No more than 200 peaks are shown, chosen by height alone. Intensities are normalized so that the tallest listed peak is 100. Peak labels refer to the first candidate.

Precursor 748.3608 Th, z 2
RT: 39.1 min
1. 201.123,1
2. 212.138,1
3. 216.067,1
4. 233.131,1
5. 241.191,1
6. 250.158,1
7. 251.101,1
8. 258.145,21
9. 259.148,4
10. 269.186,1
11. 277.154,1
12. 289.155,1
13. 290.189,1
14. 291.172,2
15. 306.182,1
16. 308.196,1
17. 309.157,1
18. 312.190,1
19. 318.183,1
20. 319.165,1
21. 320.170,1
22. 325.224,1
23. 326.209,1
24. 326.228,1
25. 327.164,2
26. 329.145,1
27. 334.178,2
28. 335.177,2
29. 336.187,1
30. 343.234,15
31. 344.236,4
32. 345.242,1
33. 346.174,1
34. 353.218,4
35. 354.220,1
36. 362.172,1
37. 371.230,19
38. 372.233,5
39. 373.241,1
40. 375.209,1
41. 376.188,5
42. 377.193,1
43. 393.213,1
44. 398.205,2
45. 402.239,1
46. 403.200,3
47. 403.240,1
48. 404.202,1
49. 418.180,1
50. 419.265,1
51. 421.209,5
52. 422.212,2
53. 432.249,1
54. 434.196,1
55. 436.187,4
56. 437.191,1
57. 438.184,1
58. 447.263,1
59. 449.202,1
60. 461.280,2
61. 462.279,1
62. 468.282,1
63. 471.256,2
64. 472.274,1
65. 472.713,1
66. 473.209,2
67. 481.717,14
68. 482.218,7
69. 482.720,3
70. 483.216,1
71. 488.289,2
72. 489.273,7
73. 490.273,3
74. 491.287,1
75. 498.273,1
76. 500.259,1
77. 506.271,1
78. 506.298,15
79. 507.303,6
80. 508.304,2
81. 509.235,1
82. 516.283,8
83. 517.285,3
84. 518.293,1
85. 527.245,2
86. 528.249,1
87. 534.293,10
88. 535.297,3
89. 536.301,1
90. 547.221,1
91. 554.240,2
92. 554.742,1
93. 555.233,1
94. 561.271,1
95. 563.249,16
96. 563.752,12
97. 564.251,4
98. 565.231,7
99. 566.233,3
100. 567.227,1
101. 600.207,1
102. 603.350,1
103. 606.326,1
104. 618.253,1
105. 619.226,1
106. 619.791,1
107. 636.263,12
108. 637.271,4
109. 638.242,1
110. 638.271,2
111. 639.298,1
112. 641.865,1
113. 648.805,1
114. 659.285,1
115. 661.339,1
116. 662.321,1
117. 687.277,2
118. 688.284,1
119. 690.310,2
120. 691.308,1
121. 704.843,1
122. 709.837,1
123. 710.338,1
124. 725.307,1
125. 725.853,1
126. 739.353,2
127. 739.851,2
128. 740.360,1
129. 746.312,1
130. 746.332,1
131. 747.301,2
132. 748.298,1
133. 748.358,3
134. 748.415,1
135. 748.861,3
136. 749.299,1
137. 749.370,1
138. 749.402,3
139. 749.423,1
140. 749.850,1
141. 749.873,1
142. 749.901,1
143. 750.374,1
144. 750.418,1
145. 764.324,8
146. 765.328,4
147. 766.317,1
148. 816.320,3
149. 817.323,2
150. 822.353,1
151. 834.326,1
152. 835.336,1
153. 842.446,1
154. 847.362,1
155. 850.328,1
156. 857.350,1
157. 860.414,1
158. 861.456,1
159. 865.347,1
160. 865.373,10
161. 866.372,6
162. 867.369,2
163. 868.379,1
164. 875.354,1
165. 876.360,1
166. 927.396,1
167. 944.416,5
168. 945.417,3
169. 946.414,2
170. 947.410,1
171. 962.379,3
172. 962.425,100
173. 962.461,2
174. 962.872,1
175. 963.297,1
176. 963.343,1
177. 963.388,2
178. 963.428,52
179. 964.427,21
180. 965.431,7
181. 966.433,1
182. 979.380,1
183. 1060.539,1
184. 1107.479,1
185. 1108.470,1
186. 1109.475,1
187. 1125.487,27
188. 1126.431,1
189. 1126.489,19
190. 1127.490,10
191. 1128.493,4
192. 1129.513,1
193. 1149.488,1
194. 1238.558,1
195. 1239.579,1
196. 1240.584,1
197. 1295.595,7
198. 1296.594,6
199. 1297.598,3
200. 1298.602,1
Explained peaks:
ion	m/z
b2	201.123
b3	258.145
b3 isotope	259.148
internal LY	277.154
internal PTQ-18	309.157
internal PTQ	327.164
internal QAE	329.145
internal GLY	334.178
a4	343.234
a4 isotope	344.236
a4 2nd isotope	345.242
b4-18	353.218
b4-18 isotope	354.220
internal YPT	362.172
b4	371.230
b4 isotope	372.233
internal PTQA	398.205
y3-18	418.180
y3	436.187
y3 isotope	437.191
internal LGLY	447.263
y8-18(2+)	472.713
y8-17(2+)	473.209
y8(2+)	481.717
y8(2+) isotope	482.218
y8(2+) 2nd isotope	482.720
a5	506.298
a5 isotope	507.303
a5 2nd isotope	508.304
b5-18	516.283
b5-18 isotope	517.285
b5-18 2nd isotope	518.293
internal PTQAE	527.245
internal PTQAE isotope	528.249
b5	534.293
b5 isotope	535.297
b5 2nd isotope	536.301
y4-18	547.221
y9-18(2+)	554.240
y9-18(2+) isotope	554.742
y9(2+)	563.249
y9(2+) isotope	563.752
y9(2+) 2nd isotope	564.251
y4	565.231
y4 isotope	566.233
y5-18	618.253
y10(2+)	619.791
y5	636.263
y5 isotope	637.271
y5 2nd isotope	638.271
y11-18(2+)	639.298
internal PTQAEC(+57.02)	687.277
internal PTQAEC(+57.02) isotope	688.284
y12(2+)	704.843
p-18(2+)	739.353
p-18(2+) isotope	739.851
y6-18	746.312
p(2+)	748.358
p(2+) isotope	748.861
p(2+) 2nd isotope	749.370
y6	764.324
y6 isotope	765.328
b8-18	842.446
y7-18	847.362
y7	865.373
y7 isotope	866.372
y7 2nd isotope	867.369
y7 3rd isotope	868.379
y8-18	944.416
y8-18 isotope	945.417
y8-18 2nd isotope	946.414
y8-18 3rd isotope	947.410
y8	962.425
b10	1060.539
y9-18	1107.479
y9-17	1108.470
y9-17 isotope	1109.475
y9	1125.487
y9 isotope	1126.489
y9 2nd isotope	1127.490
y9 3rd isotope	1128.493
y11	1295.595
y11 isotope	1296.594
y11 2nd isotope	1297.598
y11 3rd isotope	1298.602
Possible identities:
1) SLGLYPTQAEC(+57.02)EK, 50%
2) SLGIYPTQAEC(+57.02)EK, 50%
Neutral mass: 1494.707 Da

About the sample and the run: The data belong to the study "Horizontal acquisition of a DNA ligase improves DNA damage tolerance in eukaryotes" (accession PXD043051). The specimen is from Adineta vaga. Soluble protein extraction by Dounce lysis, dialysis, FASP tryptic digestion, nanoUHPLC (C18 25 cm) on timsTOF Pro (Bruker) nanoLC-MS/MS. Sample conditions: material: whole animal soluble protein extract. enzyme=trypsin. For these measurements the instrument was timsTOF Pro.